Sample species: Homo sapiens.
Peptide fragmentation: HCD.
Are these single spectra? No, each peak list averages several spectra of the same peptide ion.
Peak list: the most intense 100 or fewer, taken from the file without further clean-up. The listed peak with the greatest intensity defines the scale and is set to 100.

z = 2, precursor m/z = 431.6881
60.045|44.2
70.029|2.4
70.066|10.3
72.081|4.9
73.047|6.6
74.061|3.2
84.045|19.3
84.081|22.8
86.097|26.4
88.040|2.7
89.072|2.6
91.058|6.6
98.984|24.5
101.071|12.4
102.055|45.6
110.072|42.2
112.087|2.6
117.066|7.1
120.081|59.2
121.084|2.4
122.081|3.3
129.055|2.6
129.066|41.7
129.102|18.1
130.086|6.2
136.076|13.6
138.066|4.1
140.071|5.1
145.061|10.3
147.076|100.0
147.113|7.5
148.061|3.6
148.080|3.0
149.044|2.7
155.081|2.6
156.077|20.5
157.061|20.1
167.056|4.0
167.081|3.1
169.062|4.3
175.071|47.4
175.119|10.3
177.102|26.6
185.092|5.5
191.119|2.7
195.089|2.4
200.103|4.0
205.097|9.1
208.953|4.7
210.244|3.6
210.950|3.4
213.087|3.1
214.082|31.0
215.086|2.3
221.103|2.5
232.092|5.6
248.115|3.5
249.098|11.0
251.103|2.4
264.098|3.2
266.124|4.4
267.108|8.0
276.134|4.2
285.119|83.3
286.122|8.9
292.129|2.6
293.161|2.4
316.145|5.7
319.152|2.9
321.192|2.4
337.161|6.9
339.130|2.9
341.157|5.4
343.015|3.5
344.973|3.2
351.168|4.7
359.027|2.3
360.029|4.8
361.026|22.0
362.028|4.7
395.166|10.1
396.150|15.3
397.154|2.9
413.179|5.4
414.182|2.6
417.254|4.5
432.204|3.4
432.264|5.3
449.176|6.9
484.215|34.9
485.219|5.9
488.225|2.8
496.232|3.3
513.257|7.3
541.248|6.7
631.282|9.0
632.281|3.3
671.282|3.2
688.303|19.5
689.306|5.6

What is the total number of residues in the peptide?
Its length is 8 residues.

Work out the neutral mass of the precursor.
Neutral mass = 2 × (m/z − 1.00728) = 861.362 Da.

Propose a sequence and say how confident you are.
SSGFAQHE
Match confidence: confident, 99%
Next best: none in contention

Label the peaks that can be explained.
ion	m/z
y1 +E	148.061
y2 +H	285.119
y3 +Q	413.179
y4 +A	484.215
y5 +F	631.282
y5^2	316.145
y6 +G	688.303
b2 +SS	175.071
b3 +G	232.092
y2-H2O	267.108
y3-H2O	395.166
y3-NH3	396.150
y6-NH3	671.282
b2-H2O	157.061
b3-H2O	214.082
a1	60.045
a2	147.076
int. SG-CO	117.066
int. SG	145.061
int. GF-CO	177.102
int. AQ	200.103
int. GF	205.097
int. QH	266.124
int. GFA	276.134
int. SGF	292.129
int. AQH	337.161
E-H2O immonium	84.045
Q immonium	101.071
E immonium	102.055
H immonium	110.072
F immonium	120.081
F immonium iso1	121.084
a2 iso1	148.080
b3-H2O iso1	215.086
y2 iso1	286.122
y3-NH3 iso1	397.154
y3 iso1	414.182
y4 iso1	485.219
y5 iso1	632.281
y6 iso1	689.306